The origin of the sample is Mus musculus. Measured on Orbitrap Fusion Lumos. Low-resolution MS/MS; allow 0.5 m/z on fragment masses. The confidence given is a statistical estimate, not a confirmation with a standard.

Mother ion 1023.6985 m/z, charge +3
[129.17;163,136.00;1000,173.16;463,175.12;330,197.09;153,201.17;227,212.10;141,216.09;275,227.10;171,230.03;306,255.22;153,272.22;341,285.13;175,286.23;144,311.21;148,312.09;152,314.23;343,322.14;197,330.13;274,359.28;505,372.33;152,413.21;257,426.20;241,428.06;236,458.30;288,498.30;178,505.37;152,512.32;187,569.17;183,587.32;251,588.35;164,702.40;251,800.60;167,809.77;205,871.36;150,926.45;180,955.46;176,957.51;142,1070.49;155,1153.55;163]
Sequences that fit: no peptide assigned
Measured neutral mass: 3068.074 Da